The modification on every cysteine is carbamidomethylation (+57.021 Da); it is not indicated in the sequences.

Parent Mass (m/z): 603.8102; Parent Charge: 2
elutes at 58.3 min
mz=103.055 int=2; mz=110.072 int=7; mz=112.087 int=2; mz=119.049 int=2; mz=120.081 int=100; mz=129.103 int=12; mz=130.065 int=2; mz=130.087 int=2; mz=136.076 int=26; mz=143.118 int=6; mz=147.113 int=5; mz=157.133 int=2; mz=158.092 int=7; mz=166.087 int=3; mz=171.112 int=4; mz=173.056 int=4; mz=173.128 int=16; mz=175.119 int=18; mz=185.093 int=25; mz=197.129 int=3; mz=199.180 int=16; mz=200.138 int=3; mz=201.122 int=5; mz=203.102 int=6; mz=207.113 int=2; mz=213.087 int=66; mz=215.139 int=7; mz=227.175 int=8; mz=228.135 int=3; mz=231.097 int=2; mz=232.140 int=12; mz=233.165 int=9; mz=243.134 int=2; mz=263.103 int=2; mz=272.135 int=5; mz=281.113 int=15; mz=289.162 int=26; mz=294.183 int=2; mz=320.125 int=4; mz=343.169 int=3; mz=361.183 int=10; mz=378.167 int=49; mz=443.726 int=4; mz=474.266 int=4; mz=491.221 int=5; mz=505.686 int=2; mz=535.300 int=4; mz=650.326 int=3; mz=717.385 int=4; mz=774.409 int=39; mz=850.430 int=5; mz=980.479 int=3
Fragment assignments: 175.119 -> y1 +R, 289.162 -> y2 +N, 491.221 -> y4 +SD, 717.385 -> y6 +LI, 774.409 -> y7 +G, 173.056 -> b2 +GD, 320.125 -> b3 +F, 158.092 -> y1-NH3, 272.135 -> y2-NH3, 112.087 -> imm R-NH3, 120.081 -> imm F
Top candidate: GDFIGLISDNR [very high]
Mods: none; Elemental formula: C52H83N15O18; Theoretical neutral mass: 1205.6041 Da; Observed mass: 1205.606 Da

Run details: Recorded for this sample: material: cell pellet. Proteins were cut into peptides with trypsin. Spectra were acquired on Q Exactive.